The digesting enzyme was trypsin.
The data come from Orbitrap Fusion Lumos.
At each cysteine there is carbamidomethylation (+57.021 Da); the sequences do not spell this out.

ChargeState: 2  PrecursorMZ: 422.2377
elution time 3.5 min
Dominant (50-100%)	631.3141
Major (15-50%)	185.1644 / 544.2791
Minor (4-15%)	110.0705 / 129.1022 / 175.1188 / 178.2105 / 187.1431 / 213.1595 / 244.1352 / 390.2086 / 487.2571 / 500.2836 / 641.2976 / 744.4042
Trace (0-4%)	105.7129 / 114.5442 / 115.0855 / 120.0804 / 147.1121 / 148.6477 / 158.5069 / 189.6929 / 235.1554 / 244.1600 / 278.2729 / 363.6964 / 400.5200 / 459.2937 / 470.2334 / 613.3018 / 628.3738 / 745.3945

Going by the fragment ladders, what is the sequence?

For the precursor at m/z 422.2377 in charge state 2+, the neutral mass is 842.461 Da.

The y series is read from the C-terminus and starts from water plus a proton (19.018):
y1 175.1188: +156.1010 = R
y(n) 390.2086: +215.0898 = a gap (could be N + T, or Q + S, in either order)
y(n) 487.2571: +97.0485 = P
y(n) 544.2791: +57.0220 = G
y(n) 631.3141: +87.0350 = S
y(n) 744.4042: +113.0901 = L/I
Remaining mass between the last y ion and MH+: 99.06 = V

From these steps alone: VLSGP{215.0898}R. Read L as L or I.

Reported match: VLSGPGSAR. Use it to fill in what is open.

215.0898: GSA, 215.091 by calculation
Total: 842.461 Da calculated, 842.461 Da from the precursor.

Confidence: very high, 99%
Interpreted peaks: 175.12 (y(1)+), 185.16 (a(2)+), 213.16 (b(2)+), 244.14 (y(5)++), 363.70 (y(8)-H2O++), 390.21 (y(4)+), 470.23 (y(5)-NH3+), 487.26 (y(5)+), 544.28 (y(6)+), 613.30 (y(7)-H2O+), 631.31 (y(7)+), 744.40 (y(8)+)